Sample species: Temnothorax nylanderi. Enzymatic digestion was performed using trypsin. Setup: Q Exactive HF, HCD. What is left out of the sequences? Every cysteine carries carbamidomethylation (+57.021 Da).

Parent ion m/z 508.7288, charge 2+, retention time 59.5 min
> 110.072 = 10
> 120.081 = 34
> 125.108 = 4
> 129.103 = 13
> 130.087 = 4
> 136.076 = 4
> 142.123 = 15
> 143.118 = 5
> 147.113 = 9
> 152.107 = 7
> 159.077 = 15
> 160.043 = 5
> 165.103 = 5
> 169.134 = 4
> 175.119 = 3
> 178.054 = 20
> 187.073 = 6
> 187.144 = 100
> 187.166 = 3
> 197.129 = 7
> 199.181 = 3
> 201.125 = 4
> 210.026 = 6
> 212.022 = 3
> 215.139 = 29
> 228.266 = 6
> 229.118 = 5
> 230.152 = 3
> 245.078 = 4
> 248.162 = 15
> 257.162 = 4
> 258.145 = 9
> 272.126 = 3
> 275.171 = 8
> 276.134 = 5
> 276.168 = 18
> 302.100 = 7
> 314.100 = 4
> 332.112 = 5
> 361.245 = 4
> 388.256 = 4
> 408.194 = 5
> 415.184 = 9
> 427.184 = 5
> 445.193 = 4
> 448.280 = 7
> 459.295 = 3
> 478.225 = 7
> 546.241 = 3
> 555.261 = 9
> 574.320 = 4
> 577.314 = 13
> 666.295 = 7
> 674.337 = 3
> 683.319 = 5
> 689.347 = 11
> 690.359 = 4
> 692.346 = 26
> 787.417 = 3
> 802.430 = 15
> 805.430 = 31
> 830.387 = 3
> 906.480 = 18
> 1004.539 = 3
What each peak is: 147.11: y1+ +K, 248.16: y2+ +T, 408.19: y3+ +C, 555.26: y4+ +F, 683.32: y5+ +Q, 830.39: y6+ +F, 187.07: b2+ +DA, 129.10: y1-H2O+, 130.09: y1-NH3+, 230.15: y2-H2O+, 666.30: y5-NH3+, 159.08: a2+, 120.08: imm. F
Rank 1: DAFQFCTK
Confidence: 98%
Modifications: only the fixed ones
Formula: C45H65N11O14S
Monoisotopic mass: 1015.4433 Da
Error: -0.3 ppm
Intensity explained: 21%
Backbone bonds with an ion: 6 of 7
Precursor neutral mass: 1015.443 Da
Peptide ends: one end was not made by the enzyme
Residues the ladder does not order: D1-A2